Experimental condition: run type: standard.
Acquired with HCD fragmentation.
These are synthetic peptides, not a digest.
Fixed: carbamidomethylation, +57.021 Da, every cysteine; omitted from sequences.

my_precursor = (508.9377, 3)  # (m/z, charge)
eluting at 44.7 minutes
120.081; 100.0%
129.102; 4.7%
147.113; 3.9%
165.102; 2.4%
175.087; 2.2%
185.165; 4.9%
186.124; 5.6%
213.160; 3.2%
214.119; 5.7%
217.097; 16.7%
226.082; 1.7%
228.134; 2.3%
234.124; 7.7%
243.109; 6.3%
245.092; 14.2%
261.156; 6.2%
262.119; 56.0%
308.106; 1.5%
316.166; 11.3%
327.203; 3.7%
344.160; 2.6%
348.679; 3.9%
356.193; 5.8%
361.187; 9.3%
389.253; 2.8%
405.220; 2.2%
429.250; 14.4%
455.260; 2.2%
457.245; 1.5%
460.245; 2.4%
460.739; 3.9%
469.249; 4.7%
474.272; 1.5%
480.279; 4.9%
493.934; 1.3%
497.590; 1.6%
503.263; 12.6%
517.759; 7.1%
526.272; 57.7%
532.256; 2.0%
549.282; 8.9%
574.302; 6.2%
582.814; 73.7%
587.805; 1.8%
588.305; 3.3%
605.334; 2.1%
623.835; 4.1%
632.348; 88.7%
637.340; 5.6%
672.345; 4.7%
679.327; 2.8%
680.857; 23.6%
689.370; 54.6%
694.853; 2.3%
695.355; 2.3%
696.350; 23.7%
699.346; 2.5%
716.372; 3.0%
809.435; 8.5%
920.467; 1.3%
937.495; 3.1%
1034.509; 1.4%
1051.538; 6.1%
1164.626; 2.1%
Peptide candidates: {"FNVLNQIFCKNK": "99%"}
Modified residues: only the fixed ones; Molecular formula: C69H109N19O18S; Calculated mass: 1523.7919 Da; Bond coverage: 11 of 11; Order not shown by the fragments: none
Explained peaks: 120.08 = immonium F, 632.35 = y10(2+), 582.81 = y9(2+), 526.27 = y8(2+), 262.12 = b2, 689.37 = y11(2+), 696.35 = y5, 245.09 = b2-NH3, 503.26 = prec-NH3(3+), 361.19 = b3, 549.28 = y4, 809.44 = y6, 234.12 = a2, 517.76 = y8-NH3(2+), 243.11 = internal NQ, 574.30 = y9-NH3(2+), 261.16 = y2, 1051.54 = y8, 356.19 = internal LNQ, 214.12 = internal NV, 186.12 = internal NV-CO, 185.17 = internal VL-CO, 129.10 = y1-H2O, 469.25 = y7(2+), 147.11 = y1, 348.68 = y5(2+), 460.74 = y7-NH3(2+), 327.20 = internal NVL, 213.16 = internal VL, 937.50 = y7, 716.37 = b6, 389.25 = y3, 679.33 = y5-NH3, 344.16 = b3-NH3, 699.35 = b6-NH3, 228.13 = internal LN, 455.26 = internal VLNQ, 405.22 = y6(2+), 1164.63 = y9, 532.26 = y4-NH3, 457.25 = b4-NH3, 308.11 = internal FC, 474.27 = b4, 1034.51 = y8-NH3, 920.47 = y7-NH3